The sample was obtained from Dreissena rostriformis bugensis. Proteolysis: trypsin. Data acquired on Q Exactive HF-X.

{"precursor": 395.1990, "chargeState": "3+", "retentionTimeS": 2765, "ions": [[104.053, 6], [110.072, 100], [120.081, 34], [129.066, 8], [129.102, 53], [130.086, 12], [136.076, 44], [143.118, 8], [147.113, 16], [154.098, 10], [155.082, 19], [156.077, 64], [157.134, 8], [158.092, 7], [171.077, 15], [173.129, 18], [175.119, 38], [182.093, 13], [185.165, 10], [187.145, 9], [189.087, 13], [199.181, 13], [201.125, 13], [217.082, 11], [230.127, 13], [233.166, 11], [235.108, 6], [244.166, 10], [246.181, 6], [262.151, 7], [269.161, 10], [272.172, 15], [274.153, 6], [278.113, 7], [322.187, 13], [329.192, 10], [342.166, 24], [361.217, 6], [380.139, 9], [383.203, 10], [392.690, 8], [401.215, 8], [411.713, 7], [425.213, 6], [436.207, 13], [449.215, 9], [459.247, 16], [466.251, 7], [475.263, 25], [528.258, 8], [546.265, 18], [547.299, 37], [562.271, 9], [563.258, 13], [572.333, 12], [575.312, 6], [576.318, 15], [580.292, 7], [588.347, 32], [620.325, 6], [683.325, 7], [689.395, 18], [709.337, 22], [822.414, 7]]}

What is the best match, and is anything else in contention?
QAISTHYNLH
ID confidence: 99%

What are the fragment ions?
ion	m/z
H immonium	110.07
Y immonium	136.08
y1	156.08
b2-H2O	182.09
y2	269.16
y5^2	342.17
y3	383.20
y6^2	392.69
y7^2	436.21
b8-H2O^2	449.22
y4-H2O	528.26
y4	546.27
y5	683.33

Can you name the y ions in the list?
y1, y2, y3, y4, y5, y6 and y7.

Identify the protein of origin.
P-type domain-containing protein (DPMN_025947, A0A9D4LRZ4, Dreissena polymorpha), residues 579 to 588.

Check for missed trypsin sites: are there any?
Zero missed sites.